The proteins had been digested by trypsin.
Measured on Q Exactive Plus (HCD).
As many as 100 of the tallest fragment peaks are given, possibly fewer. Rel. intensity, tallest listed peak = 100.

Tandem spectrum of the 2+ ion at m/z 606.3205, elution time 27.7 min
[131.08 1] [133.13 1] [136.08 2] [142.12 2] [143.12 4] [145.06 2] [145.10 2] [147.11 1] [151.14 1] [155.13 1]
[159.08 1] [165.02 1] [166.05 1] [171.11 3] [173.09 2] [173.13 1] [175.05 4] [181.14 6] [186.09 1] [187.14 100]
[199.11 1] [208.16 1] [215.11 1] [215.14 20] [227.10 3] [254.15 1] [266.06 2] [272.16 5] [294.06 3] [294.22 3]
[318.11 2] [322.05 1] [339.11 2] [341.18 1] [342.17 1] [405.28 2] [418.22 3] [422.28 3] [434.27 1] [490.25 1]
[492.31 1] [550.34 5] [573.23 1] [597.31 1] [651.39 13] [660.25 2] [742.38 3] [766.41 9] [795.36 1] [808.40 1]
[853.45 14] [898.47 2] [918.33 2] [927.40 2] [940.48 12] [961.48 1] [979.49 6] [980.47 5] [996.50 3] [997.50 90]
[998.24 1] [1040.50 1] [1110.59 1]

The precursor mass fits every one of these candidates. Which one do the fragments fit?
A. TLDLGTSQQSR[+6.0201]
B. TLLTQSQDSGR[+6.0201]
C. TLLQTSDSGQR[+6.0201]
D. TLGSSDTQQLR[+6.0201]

TLGSSDTQQLR[+6.0201], candidate D. Counting the matched b and y ions gives 4 for A, 4 for B, 4 for C and 12 for D.

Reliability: 0.99
Marked peaks: 143.12 internal LG-CO, 145.06 internal GS, 171.11 internal LG, 181.14 y1, 187.14 a2, 215.14 b2, 254.15 b3-H2O, 272.16 b3, 294.22 y2, 341.18 b4-H2O, 418.22 y7-H2O++, 422.28 y3, 490.25 y9-H2O++, 550.34 y4, 597.31 prec-H2O++, 651.39 y5, 766.41 y6, 853.45 y7, 940.48 y8, 979.49 y9-H2O, 980.47 y9-NH3, 997.50 y9, 1110.59 y10